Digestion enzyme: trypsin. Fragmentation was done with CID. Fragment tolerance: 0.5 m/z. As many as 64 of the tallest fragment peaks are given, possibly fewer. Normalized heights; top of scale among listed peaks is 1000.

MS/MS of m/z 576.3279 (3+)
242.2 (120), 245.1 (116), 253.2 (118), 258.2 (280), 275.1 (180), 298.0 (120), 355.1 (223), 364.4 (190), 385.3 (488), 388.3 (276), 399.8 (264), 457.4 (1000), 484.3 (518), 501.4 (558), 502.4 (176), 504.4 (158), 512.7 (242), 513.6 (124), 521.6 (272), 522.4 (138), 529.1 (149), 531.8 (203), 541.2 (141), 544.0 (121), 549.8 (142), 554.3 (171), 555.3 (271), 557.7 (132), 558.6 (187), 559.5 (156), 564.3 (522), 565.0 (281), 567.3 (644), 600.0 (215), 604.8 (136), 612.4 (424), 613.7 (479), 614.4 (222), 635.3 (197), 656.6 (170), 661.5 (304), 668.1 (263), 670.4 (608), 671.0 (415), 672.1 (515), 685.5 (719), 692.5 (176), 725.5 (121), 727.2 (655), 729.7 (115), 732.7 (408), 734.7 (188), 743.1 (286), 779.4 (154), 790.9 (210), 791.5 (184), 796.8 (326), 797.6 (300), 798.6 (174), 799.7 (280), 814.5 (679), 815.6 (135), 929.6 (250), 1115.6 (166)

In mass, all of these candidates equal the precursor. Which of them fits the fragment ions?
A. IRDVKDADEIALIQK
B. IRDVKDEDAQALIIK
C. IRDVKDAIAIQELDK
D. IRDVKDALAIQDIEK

A (IRDVKDADEIALIQK).

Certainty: 0.99
What each peak is:
mz,ion
242.2,a2
253.2,b2-NH3
258.2,y2-NH3
275.1,y2
364.4,b6^2
385.3,b3
388.3,y3
399.8,b7^2
457.4,b8^2
484.3,b4
501.4,y4
502.4,y4 iso1
558.6,y10^2
612.4,b5
613.7,b11^2
661.5,b12-H2O^2
670.4,b12^2
672.1,y12^2
685.5,y6
727.2,b13^2
729.7,y13^2
790.9,b14^2
814.5,y7
815.6,y7 iso1
929.6,y8
1115.6,y10